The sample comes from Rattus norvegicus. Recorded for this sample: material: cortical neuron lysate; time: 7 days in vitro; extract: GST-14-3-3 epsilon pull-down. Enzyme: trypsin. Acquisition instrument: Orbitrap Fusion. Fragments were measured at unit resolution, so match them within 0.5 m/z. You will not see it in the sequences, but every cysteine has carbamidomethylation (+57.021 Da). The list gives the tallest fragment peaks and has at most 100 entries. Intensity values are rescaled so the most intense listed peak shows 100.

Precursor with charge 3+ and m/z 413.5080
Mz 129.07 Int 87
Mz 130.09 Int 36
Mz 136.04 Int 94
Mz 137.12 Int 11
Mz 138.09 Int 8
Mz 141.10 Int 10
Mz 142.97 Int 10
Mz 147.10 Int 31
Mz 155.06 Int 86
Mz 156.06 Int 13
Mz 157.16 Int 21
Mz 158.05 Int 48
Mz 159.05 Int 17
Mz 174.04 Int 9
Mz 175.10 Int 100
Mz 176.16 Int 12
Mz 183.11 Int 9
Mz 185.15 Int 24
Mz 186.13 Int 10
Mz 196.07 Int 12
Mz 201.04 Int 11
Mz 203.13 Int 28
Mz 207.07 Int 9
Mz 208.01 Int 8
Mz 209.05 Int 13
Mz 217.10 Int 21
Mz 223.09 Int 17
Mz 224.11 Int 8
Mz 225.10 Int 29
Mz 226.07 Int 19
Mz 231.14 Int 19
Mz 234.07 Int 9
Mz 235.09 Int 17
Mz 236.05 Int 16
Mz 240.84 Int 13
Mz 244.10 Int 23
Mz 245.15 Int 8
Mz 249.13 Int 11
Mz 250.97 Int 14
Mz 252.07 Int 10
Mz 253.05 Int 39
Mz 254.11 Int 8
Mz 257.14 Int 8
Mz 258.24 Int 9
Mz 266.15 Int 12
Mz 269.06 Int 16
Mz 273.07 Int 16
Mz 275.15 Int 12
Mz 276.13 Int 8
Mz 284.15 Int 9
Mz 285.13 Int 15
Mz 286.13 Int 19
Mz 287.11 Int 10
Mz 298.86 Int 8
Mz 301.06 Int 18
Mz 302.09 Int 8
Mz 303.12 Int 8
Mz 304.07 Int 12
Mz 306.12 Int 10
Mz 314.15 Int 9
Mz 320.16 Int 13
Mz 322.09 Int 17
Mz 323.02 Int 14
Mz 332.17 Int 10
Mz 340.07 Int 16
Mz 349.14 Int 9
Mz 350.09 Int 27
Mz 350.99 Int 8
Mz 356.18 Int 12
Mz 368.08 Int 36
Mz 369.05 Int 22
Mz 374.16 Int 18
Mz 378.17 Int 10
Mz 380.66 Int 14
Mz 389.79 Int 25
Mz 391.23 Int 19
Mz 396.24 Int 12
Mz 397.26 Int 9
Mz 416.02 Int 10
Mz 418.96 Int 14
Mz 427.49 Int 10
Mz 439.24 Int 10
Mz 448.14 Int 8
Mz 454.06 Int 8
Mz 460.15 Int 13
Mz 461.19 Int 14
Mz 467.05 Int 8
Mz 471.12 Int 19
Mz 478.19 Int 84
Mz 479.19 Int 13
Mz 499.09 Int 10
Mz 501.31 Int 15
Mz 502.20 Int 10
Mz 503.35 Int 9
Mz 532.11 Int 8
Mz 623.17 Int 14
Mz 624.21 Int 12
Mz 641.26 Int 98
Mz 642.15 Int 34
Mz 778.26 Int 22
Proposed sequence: VMDDHYSSER
Certainty: almost certain
Modified residues: none
Calculated monoisotopic mass: 1237.5034 Da
Error: -1.0 ppm
Share of listed intensity explained: 33%
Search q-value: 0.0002
Source protein: Regulating synaptic membrane exocytosis protein 2 (Rims2, Q9JIS1)
Order taken from the database: V1-M2
Peak identities: 136.04 immonium Y | 158.05 y1-NH3 | 175.10 y1 | 203.13 a2 | 231.14 b2 | 286.13 y2-H2O | 304.07 y2 | 374.16 y3-NH3 | 389.79 y6(2+) | 391.23 y3 | 461.19 b4 | 478.19 y4 | 479.19 y4 iso1 | 641.26 y5 | 642.15 y5 iso1 | 778.26 y6